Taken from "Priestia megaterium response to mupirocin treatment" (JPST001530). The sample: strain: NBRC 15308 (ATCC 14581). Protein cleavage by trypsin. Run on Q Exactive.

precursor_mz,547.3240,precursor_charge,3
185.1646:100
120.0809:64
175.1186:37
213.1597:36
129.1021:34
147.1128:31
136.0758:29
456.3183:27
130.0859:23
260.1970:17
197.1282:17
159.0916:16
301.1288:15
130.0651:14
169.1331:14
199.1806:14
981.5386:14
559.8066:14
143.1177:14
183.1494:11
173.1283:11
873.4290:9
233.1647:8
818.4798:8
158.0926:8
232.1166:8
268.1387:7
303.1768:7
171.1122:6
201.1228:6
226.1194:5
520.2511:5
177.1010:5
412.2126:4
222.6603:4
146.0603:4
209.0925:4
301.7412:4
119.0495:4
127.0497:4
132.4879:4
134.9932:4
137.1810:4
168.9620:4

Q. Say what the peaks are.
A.
| m/z | ion |
|---|---|
| 120.0809 | imm F |
| 129.1021 | y1-H2O |
| 130.0859 | y1-NH3 |
| 136.0758 | imm Y |
| 147.1128 | y1 |
| 169.1331 | internal VP-CO |
| 185.1646 | a2 |
| 197.1282 | internal VP |
| 213.1597 | b2 |
| 260.1970 | y2 |
| 301.1288 | internal HY |
| 456.3183 | y4 |
| 559.8066 | y9++ |
| 818.4798 | y7 |
| 981.5386 | y8 |

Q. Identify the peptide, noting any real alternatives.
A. {"LVVPIHYNTFPVIK": 0.99}

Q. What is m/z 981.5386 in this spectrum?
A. m/z 981.5386 is due to y8, that is, the last 8 residues (YNTFPVIK), charge 1+.